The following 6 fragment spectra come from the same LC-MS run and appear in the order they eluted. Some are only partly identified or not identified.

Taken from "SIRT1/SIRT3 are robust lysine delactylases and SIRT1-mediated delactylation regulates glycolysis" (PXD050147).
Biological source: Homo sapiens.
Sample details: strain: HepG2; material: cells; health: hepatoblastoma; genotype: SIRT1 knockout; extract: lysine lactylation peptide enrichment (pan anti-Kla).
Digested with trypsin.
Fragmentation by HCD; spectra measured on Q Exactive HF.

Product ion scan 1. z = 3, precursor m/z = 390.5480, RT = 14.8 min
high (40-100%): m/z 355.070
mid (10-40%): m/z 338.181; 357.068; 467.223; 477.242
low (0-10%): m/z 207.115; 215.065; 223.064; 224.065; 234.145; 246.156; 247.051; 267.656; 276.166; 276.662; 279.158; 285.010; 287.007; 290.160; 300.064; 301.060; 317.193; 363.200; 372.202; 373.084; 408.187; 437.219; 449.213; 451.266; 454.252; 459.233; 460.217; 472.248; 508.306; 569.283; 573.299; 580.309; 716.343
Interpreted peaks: y2 at 276.166 | b2 at 338.181 | y3 at 363.200 | b3-H2O at 449.213 | y4-H2O at 459.233 | y4-NH3 at 460.217 | b3 at 467.223 | y4 at 477.242 | y5-NH3 at 573.299 | b4 at 580.309
Rank 1: K(lac)HELLNSTR (prob. 0.90)
Calculated mass: 1168.6200 Da
Mass error: +1.8 ppm
Intensity explained: 24%
Source protein: General transcription factor II-I (GTF2I, P78347)

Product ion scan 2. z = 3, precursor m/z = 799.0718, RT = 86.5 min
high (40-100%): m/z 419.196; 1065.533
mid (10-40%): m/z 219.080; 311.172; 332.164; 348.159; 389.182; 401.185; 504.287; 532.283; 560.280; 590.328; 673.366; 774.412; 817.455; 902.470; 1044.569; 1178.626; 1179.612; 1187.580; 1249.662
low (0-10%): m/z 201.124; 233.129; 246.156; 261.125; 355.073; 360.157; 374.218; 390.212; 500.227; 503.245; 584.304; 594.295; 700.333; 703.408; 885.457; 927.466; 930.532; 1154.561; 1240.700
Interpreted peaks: y4 at 390.212 | y5 at 590.328 | y6 at 703.408 | y7 at 817.455 | y8 at 930.532 | y9 at 1044.569 | y11 at 1240.700
Rank 1: TGAPQYGSYGTAPVNLNIK(lac)TGGR selected as M+1 (prob. 0.20); alternatively TGAPQ(deam)YGSYGTAPVNLNIK(lac)TGGR (prob. 0.15); alternatively another sequence or form (prob. 0.65)
Either deamidation, or the instrument picked a heavier isotope.

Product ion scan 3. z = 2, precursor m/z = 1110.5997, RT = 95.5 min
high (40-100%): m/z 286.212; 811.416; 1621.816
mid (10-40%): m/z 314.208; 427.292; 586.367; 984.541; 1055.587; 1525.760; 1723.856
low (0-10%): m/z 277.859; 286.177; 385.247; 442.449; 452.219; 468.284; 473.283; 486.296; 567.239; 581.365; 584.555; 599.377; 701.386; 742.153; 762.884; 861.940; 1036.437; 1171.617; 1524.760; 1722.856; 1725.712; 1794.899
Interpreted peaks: int(LAT) at 286.177 | a2 at 286.212 | b2 at 314.208 | b3 at 427.292 | y4 at 473.283 | int(PPQED) at 567.239 | b5-H2O at 581.365 | y5 at 586.367 | b5 at 599.377 | y6 at 701.386 | y14++ at 762.884 | y15++ at 811.416 | y16++ at 861.940 | y9 at 984.541 | y10 at 1055.587 | y14 at 1524.760 | y14 iso1 at 1525.760 | y15 at 1621.816 | y16 at 1722.856 | y16 iso1 at 1723.856
Rank 1: K(lac)ILATPPQEDAPSVDIANIR (prob. 0.75); alternatively another sequence or form (prob. 0.25)

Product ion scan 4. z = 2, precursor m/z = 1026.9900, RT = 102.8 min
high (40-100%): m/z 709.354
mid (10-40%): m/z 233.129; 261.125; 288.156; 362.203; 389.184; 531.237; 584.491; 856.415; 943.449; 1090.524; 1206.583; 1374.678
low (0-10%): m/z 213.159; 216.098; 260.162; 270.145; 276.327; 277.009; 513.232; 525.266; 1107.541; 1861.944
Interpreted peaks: int(SQ) at 216.098 | a2 at 260.162 | b2-H2O at 270.145 | b2 at 288.156 | y3 at 362.203 | b4-H2O at 513.232 | y4 at 525.266 | b4 at 531.237 | y6 at 709.354 | y7 at 856.415 | y8 at 943.449 | y9 at 1090.524 | y12 at 1374.678
Rank 1: K(lac)SQDFGNLFSFPSYSQK selected as M+1 (prob. 0.90)
Calculated mass: 2050.9636 Da
Intensity explained: 70%
Source protein: DNA topoisomerase 2-beta (TOP2B, Q02880)

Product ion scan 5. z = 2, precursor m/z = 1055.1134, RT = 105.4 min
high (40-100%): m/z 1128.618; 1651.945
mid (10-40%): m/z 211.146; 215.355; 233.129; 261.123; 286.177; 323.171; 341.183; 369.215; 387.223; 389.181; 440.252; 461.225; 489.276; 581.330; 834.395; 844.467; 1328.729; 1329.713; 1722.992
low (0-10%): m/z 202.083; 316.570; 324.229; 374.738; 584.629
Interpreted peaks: int(PI) at 211.146 | b3 at 286.177 | int(PII) at 324.229 | b4-H2O at 369.215 | b4 at 387.223 | b5-H2O at 440.252 | y5 at 489.276 | y9 at 844.467 | y12 at 1128.618 | y13 at 1328.729 | y16 at 1651.945 | y17 at 1722.992
Rank 1: SVVTAPIIK(lac)GNLGANLSGLGR (prob. 0.40); alternatively another sequence or form (prob. 0.60)

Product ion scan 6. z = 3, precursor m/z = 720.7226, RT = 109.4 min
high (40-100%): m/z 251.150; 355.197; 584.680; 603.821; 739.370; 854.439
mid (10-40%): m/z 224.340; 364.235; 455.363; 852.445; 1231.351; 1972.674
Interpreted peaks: b2 at 251.150 | int(PGK(lac)) at 355.197 | b3 at 364.235 | y10++ at 603.821 | y7 at 852.445 | b7 at 854.439
Rank 1: IHLFDIDVPGK(lac)ITFQESK selected as M+1 (prob. 0.40); alternatively another sequence or form (prob. 0.60)